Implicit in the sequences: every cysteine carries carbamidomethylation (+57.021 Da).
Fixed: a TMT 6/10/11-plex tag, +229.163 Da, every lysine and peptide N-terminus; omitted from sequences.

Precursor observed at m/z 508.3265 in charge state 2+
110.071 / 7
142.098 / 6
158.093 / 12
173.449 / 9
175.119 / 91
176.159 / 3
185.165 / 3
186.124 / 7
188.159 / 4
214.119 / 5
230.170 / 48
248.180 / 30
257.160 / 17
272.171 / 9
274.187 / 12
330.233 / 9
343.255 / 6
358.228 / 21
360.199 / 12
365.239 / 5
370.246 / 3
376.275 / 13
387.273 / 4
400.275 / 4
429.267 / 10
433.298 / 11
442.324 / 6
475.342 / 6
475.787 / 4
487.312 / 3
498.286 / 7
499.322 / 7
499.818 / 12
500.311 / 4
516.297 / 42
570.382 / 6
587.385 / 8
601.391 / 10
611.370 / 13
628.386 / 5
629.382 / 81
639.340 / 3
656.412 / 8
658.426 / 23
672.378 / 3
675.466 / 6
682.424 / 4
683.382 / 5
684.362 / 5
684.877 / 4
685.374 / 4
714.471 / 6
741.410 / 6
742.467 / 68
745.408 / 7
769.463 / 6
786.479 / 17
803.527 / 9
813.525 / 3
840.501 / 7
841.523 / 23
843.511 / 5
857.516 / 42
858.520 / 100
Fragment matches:
  175.119 y1 +R
  274.187 y2 +V
  387.273 y3 +I
  587.385 y5 +SI
  658.426 y6 +A
  358.228 b1 +Q
  429.267 b2 +A
  516.297 b3 +S
  629.382 b4 +I
  742.467 b5 +I
  841.523 b6 +V
  158.093 y1-NH3
  257.160 y2-NH3
  370.246 y3-NH3
  498.286 b3-H2O
  611.370 b4-H2O
  330.233 a1
  714.471 a5
  499.322 precursor-H2O 2+
  499.818 precursor-NH3 2+
  230.170 cleaved tag
Candidate: QASIIVR
Conf.: 99%
Mods: only the fixed ones
Chemical formula: C42[13C]4H83N12[15N]O12
Monoisotopic mass: 1014.6389 Da
Matched intensity: 55%
Bonds covered: 6 of 6
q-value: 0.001
Precursor neutral mass: 1014.638 Da

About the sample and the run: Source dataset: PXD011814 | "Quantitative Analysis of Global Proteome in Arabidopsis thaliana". organism=Arabidopsis thaliana. Sample details: material: seedling. The peptides result from digestion with trypsin. The measurements used Q Exactive as the mass spectrometer and HCD for fragmentation.